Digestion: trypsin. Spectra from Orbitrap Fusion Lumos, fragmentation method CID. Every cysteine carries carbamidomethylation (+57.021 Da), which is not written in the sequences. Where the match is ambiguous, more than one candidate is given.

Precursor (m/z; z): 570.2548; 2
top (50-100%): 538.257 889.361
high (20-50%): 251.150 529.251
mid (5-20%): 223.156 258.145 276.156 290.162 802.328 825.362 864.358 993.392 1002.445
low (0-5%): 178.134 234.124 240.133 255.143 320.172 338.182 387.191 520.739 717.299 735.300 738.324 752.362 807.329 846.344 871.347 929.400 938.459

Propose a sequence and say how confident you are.
1. HLSSYM(+15.99)EEK (99%)

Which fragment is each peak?
223.16 is a2 | 251.15 is b2 | 258.15 is y2-H2O | 276.16 is y2 | 320.17 is b3-H2O | 338.18 is b3 | 387.19 is y3-H2O | 538.26 is parent-CH4SO(2+) | 717.30 is b6-H2O | 802.33 is y6 | 825.36 is y7-CH4SO | 846.34 is b7-H2O | 864.36 is b7 | 871.35 is y7-H2O | 889.36 is y7 | 929.40 is b8-CH4SO | 993.39 is b8 | 1002.45 is y8

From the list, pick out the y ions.
y2, y6, y7 and y8.